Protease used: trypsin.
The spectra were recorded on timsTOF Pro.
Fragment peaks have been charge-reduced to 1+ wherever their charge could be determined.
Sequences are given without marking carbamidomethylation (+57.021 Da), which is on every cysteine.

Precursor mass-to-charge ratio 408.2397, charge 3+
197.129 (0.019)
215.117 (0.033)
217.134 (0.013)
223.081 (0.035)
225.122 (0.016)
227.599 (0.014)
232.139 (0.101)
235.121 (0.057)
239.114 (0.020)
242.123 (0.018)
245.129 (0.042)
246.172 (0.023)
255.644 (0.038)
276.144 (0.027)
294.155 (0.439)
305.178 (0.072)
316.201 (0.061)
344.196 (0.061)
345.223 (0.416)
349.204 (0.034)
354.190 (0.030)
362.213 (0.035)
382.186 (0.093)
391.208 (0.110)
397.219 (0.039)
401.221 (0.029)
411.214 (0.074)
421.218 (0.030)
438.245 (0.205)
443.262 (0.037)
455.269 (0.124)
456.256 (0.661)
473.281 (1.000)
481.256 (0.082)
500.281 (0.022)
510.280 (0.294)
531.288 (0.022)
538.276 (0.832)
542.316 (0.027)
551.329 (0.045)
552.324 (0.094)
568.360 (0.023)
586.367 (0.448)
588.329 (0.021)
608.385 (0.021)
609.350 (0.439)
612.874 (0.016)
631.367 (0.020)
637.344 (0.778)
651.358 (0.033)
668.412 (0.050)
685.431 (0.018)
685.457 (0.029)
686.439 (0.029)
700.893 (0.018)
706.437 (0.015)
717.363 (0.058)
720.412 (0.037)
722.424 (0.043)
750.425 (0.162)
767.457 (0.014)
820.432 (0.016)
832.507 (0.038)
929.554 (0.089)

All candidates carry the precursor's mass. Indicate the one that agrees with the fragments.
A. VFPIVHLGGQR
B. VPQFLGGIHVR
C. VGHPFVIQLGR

Answer: C
Matched b and y ions per candidate: 1 for A, 1 for B and 12 for C.

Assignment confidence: 0.99
Annotation: 232.139 (y2); 345.223 (y3); 473.281 (y4); 586.367 (y5); 685.431 (y6); 832.507 (y7); 929.554 (y8); 294.155 (b3); 391.208 (b4); 538.276 (b5); 637.344 (b6); 750.425 (b7); 455.269 (y4-H2O); 456.256 (y4-NH3); 668.412 (y6-NH3); 276.144 (b3-H2O); 510.280 (a5); 609.350 (a6); 217.134 (internal PF-CO); 245.129 (internal PF); 344.196 (internal PFV); 382.186 (internal HPF); 481.256 (internal HPFV)